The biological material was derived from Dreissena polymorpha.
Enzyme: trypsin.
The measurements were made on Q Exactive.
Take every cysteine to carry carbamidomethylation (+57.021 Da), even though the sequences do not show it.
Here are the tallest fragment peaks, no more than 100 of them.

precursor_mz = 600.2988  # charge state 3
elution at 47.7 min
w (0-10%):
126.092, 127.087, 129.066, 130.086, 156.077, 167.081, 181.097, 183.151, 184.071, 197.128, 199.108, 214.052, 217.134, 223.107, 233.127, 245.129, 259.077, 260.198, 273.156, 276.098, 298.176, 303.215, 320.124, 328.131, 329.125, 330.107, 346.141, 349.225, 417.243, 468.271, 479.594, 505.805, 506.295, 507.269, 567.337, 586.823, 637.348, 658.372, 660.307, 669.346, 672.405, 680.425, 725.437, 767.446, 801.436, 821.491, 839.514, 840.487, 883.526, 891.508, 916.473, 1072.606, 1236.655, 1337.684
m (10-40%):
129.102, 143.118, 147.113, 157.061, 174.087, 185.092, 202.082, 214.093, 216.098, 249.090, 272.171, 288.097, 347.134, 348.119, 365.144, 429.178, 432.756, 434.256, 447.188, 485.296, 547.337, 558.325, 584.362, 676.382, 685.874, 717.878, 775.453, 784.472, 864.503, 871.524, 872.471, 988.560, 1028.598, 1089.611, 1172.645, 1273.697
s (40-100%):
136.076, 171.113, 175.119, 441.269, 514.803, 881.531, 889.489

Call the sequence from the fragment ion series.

Since the precursor at m/z 600.2988 has charge 3+, its neutral mass is 1797.875 Da.

We read the y series from the C-terminus, starting from water plus a proton (19.018):
y1 175.119: +156.101 = R
y2 303.215: +128.096 = K
y3 434.256: +131.041 = M
y4 547.337: +113.081 = L/I
y5 676.382: +129.045 = E
y6 775.453: +99.071 = V
y7 889.489: +114.036 = N
y8 988.560: +99.071 = V
y9 1089.611: +101.051 = T
y10 1236.655: +147.044 = M(+15.99)
y11 1337.684: +101.029 = T
From the last y ion to the whole peptide (MH+): 461.20 = an unread stretch

The b series goes from the N-terminus, and its starting value is a proton (1.007):
b2 202.082: +201.075 = a gap (could be N + S, in either order)
b3 365.144: +163.062 = Y

Given the precursor mass, the b ion at 365.144 and the y ion at 1337.684 break bonds that are 97.06 apart: P

From these steps alone: (201.075 Da)YPTM(ox)TVNVELMKR. Leu and Ile weigh the same, so both are written L.

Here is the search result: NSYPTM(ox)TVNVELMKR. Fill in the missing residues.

201.075: NS, 201.075 by calculation
Total: 1797.875 Da calculated, 1797.875 Da from the precursor.

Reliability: 99%
Ions assigned: y1 = 175.119; y2 = 303.215; y3 = 434.256; y4 = 547.337; y5 = 676.382; y6 = 775.453; y7 = 889.489; y8 = 988.560; y9 = 1089.611; y10 = 1236.655; y11 = 1337.684; y11²⁺ = 669.346; y12²⁺ = 717.878; b2 = 202.082; b3 = 365.144; y5-H2O = 658.372; y7-NH3 = 872.471; y10-CH4SO = 1172.645; y11-CH4SO = 1273.697; y11-CH4SO²⁺ = 637.348; y12-CH4SO²⁺ = 685.874; b2-H2O = 184.071; b3-H2O = 347.134; b3-NH3 = 348.119; a2 = 174.087; PT-CO internal = 171.113; PT-H2O internal = 181.097; PT internal = 199.108; TM(ox) internal = 249.090; PTM(ox)-H2O internal = 328.131; PTM(ox) internal = 346.141; PTM(ox)T internal = 447.188; PTM(ox)TVN internal = 660.307; Y immonium = 136.076